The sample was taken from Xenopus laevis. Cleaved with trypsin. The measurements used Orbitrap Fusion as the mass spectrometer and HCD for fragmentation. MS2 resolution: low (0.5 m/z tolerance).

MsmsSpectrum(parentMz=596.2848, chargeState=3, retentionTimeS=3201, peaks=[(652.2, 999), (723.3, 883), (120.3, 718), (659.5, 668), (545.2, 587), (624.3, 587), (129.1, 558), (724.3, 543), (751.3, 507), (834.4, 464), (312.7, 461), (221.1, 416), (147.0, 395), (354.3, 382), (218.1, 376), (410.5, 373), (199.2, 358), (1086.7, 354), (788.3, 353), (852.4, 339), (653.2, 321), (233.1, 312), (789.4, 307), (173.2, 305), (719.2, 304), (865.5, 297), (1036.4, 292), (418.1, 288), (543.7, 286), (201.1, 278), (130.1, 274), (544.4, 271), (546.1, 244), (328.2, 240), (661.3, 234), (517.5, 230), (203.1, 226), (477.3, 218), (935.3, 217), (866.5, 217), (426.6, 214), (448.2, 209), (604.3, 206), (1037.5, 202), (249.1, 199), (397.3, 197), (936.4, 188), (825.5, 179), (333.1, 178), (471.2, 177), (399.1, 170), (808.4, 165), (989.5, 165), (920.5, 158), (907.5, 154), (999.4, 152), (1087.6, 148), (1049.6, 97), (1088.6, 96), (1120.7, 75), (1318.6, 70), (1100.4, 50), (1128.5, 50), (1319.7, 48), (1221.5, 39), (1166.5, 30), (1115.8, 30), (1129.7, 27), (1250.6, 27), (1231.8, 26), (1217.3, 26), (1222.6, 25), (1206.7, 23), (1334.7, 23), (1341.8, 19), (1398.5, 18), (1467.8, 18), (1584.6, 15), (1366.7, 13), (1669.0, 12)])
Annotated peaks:
ion	m/z
y1 +K	147.0
y2 +A	218.1
y3 +D	333.1
y5 +PD	545.2
y7 +EN	788.3
y8 +F	935.3
y9 +T	1036.4
b6	652.2
b7 +V	751.3
b8 +T	852.4
b8++	426.6
b9 +F	999.4
b10 +E	1128.5
y1-H2O	129.1
y2-NH3	201.1
b8-H2O	834.4
a5	477.3
a6	624.3
a7	723.3
y4 or b4	448.2
b12-H2O++ or y12-H2O++	661.3
y5 13C	546.1
b6 13C	653.2
y9 13C	1037.5
b10 13C	1129.7
Sequence: SRGFGFVTFENPDDAK (0.99)
Chemical formula: C80H115N21O26
Precursor error: +0.2 ppm
Bonds covered: 9 of 15
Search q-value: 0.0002
Precursor neutral mass: 1785.833 Da
Residues whose order the peaks leave open: S1-F6, P12-D13